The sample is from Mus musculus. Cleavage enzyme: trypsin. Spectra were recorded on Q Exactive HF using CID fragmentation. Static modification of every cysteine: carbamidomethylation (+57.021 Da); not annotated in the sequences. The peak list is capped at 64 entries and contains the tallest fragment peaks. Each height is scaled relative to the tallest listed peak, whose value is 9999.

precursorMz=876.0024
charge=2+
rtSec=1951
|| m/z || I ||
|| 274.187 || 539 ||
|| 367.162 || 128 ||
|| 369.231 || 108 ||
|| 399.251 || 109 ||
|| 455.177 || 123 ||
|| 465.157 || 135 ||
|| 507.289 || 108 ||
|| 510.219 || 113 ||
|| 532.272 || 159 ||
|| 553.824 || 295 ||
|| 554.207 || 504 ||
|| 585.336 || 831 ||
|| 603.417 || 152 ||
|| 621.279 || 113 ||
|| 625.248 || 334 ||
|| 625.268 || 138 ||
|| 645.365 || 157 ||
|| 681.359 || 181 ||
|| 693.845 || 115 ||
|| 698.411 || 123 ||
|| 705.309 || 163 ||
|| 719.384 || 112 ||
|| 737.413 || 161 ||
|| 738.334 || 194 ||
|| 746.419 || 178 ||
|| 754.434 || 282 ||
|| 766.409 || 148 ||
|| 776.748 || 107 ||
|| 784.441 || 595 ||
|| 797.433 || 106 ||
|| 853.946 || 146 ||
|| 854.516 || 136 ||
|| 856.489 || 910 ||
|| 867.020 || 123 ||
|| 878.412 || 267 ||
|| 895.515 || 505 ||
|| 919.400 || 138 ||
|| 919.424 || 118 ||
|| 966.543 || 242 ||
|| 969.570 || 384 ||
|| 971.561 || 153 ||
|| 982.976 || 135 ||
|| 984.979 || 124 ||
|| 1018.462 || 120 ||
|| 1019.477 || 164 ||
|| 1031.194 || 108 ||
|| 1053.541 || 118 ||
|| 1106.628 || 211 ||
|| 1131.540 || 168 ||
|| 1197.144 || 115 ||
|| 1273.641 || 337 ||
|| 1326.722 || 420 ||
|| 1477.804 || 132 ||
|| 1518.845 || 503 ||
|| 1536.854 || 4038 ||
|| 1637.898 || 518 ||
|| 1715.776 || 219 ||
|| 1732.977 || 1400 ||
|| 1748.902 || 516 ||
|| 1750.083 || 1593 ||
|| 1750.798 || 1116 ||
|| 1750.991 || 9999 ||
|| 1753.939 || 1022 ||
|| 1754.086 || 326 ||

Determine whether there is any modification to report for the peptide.
No, there is none to report.

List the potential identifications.
LTPLGYHLASLPVDVR 99%

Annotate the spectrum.
274.187: y2
553.824: y10 2+
585.336: y5
645.365: b6
698.411: y6
856.489: y8
895.515: b8
966.543: b9
969.570: y9
1106.628: y10
1326.722: y12
1477.804: b14
1518.845: y14-H2O
1536.854: y14
1637.898: y15
1750.991: parent

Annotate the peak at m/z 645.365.
m/z 645.365: b6, the first 6 residues (LTPLGY), charge 1+.

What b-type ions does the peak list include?
b6, b8, b9 and b14.

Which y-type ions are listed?
y2, y5, y6, y8, y9, y10, y12, y14 and y15.